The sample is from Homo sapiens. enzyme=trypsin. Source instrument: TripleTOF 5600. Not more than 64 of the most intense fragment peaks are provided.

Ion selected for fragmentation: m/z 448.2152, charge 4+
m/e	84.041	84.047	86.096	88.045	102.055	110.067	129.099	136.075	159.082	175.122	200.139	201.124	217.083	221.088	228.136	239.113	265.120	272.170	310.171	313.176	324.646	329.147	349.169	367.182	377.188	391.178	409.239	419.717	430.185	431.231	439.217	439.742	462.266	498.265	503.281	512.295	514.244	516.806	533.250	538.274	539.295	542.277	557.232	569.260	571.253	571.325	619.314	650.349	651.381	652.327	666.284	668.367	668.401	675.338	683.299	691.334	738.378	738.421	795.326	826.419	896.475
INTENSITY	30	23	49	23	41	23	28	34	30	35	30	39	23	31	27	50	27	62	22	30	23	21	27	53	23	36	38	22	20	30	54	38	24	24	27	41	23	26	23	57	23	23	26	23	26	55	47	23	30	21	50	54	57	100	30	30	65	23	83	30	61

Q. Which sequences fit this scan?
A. THQPSDEVGTSIEHPR
How sure: 99%

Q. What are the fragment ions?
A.
- 86.10: immonium L/I
- 102.06: immonium E
- 175.12: y1
- 239.11: b2
- 272.17: y2
- 324.65: b6-H2O^2
- 498.27: y9^2
- 533.25: b5-H2O
- 538.27: y4
- 666.28: b6
- 738.38: y6
- 795.33: b7
- 896.48: y8

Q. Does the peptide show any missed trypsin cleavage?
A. Zero.

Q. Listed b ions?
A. b2, b6 and b7.

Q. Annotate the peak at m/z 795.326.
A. Peak m/z 795.326 -> b7: the first 7 residues (THQPSDE), charge 1+.

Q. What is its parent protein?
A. Ribonucleases P/MRP protein subunit POP1 (POP1, Q99575), residues 752 to 767.